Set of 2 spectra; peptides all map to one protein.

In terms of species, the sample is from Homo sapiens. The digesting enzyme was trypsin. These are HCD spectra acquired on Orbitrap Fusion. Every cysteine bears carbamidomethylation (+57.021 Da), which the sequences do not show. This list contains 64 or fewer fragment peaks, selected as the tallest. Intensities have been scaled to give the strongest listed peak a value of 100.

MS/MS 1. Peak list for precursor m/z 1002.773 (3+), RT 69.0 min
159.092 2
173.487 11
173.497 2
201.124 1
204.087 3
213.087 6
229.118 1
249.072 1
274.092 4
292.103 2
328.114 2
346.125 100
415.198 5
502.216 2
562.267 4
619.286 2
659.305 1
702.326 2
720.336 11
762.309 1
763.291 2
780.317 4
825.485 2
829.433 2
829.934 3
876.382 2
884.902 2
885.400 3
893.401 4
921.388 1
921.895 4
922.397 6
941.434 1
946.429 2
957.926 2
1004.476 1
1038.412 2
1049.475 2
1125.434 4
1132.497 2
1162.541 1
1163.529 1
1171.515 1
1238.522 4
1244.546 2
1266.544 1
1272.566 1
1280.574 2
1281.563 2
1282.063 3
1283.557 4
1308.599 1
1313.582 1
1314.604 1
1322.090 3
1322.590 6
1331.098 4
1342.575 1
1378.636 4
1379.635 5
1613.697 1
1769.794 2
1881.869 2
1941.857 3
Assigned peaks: 249.072 [y2 +DD], 346.125 [y3 +P], 502.216 [y5 +GV], 1038.412 [y10], 1125.434 [y11 +S], 1238.522 [y12 +I], 229.118 [b2 +DI], 415.198 [b3 +W], 562.267 [b4 +F], 619.286 [b5 +G], 720.336 [b6 +T], 946.429 [b8 +PE], 1132.497 [b10 +GE], 1378.636 [b12 +FV], 1881.869 [b17], 328.114 [y3-H2O], 702.326 [b6-H2O], 201.124 [a2], 213.087 [int. PD], 659.305 [int. PEGEFV], 159.092 [W immonium], 1379.635 [b12 M+1]
Plausible peptides: {"DIWFGTPEGEFVSM[+15.9949]GVISDGNSYGVPDD": 0.99}

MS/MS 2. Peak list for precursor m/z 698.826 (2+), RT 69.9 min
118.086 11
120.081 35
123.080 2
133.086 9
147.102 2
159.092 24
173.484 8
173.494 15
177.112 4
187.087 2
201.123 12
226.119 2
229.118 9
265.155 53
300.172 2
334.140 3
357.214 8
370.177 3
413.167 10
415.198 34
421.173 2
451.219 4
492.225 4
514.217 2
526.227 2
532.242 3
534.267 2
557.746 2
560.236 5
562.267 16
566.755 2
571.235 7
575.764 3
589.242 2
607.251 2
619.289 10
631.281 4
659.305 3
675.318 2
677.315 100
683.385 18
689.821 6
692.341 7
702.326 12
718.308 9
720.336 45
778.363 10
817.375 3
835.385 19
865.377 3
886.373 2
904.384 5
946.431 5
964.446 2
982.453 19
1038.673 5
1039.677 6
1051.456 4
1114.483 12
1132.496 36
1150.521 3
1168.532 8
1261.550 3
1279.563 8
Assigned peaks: 118.086 [y1 +V], 265.155 [y2 +F], 451.219 [y4 +GE], 677.315 [y6 +PE], 778.363 [y7 +T], 835.385 [y8 +G], 982.453 [y9 +F], 1168.532 [y10 +W], 229.118 [b2 +DI], 415.198 [b3 +W], 562.267 [b4 +F], 619.289 [b5 +G], 720.336 [b6 +T], 946.431 [b8 +PE], 1132.496 [b10 +GE], 1279.563 [b11 +F], 659.305 [y6-H2O], 964.446 [y9-H2O], 1150.521 [y10-H2O], 702.326 [b6-H2O], 1114.483 [b10-H2O], 1261.550 [b11-H2O], 201.123 [a2], 692.341 [a6], 689.821 [parent-H2O²⁺], 300.172 [int. IW], 334.140 [int. GEF], 413.167 [int. PEGE], 492.225 [int. WFGT], 560.236 [int. PEGEF], 120.081 [F immonium], 159.092 [W immonium]
Plausible peptides: {"DIWFGTPEGEFV": 0.99}

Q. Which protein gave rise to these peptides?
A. Malate dehydrogenase, cytoplasmic (MDH1, P40925).

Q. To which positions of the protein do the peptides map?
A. DIWFGTPEGEFV (256-267), DIWFGTPEGEFVSMGVISDGNSYGVPDD (256-283).

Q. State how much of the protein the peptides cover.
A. Coverage: 28 of 334 residues, 8%.